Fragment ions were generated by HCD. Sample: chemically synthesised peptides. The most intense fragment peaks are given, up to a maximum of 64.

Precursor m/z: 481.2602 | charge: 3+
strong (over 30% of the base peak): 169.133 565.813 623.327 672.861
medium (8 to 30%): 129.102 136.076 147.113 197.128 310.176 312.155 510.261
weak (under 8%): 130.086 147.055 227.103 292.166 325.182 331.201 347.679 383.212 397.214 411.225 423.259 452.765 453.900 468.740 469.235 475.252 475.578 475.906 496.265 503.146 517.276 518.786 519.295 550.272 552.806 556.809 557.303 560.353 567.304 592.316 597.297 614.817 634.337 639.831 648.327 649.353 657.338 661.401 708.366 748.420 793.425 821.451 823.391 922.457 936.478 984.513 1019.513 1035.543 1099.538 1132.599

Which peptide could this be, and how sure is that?
PVDPERVPELYK (prob. 0.99)

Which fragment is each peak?
y1-H2O at 129.102 | y1-NH3 at 130.086 | imm Y at 136.076 | y1 at 147.113 | a2 at 169.133 | b2 at 197.128 | internal-PE at 227.103 | y2-H2O at 292.166 | y2 at 310.176 | b3 at 312.155 | y5 2+ at 325.182 | b6 2+ at 347.679 | b7 2+ at 397.214 | y3 at 423.259 | y7 2+ at 452.765 | parent-H2O 3+ at 475.252 | b9 2+ at 510.261 | y9-H2O 2+ at 556.809 | y9-NH3 2+ at 557.303 | y9 2+ at 565.813 | y10-NH3 2+ at 614.817 | y10 2+ at 623.327 | y5 at 649.353 | y11 2+ at 672.861 | internal-PERVPE at 708.366 | y6 at 748.420 | b7 at 793.425 | b9 at 1019.513 | b10 at 1132.599

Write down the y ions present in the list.
y1, y2, y3, y5, y6, y7, y9, y10 and y11.

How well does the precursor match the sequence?
By calculation the m/z is 481.2610, which means an error of -1.7 ppm.

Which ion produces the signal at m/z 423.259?
The peak at m/z 423.259 is the ion y3, which here means the last 3 residues (LYK), charge 1+.